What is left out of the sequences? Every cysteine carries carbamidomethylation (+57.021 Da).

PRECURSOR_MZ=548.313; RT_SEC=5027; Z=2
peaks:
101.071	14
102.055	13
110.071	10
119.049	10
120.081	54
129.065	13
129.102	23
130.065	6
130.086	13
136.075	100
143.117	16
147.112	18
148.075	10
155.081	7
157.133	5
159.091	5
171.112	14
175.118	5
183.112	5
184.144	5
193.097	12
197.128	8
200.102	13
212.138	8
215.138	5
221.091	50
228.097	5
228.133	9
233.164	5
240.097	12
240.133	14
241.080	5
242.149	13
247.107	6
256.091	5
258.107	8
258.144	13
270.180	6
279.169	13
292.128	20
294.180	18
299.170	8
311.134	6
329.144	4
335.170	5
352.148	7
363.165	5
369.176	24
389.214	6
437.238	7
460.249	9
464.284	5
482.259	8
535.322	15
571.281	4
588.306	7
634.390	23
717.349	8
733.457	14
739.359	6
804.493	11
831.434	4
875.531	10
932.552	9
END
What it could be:
#1 YGAAVVAGIFK - 0.99
Theoretical neutral mass: 1094.6124 Da | Intensity explained: 65% | Cleavages seen: 9 of 10 | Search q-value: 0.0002 | Source protein: Cytosol aminopeptidase domain-containing protein (Bma-lap-2, A0A4E9FSX9) | Position in protein: 278-288 | Species: Brugia malayi | Neutral mass: 1094.611 Da | Residues the ladder does not order: G8-I9
Peak assignments:
  101.071 int. GA-CO
  120.081 immonium F
  129.065 int. GA
  129.102 y1-H2O
  130.086 y1-NH3
  136.075 immonium Y
  143.117 int. AV-CO
  147.112 y1
  171.112 int. AV
  193.097 a2
  200.102 int. GAA
  221.091 b2
  228.133 int. VAG
  242.149 int. AAV
  270.180 int. AVV
  292.128 b3
  294.180 y2
  299.170 int. GAAV
  335.170 a4
  363.165 b4
  389.214 int. AGIF
  464.284 y4
  535.322 y5
  634.390 y6
  733.457 y7
  804.493 y8
  875.531 y9
  932.552 y10

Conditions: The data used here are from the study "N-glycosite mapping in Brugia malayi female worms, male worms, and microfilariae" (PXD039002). The specimen is from Brugia malayi. The sample: material: microfilariae; time: microfilariae; treatment: PNGase F deglycosylation in 18O water; extract: total tryptic peptides (no enrichment). Enzyme used for proteolysis: trypsin. Mass spectrometer: Q Exactive. Fragmentation method: HCD.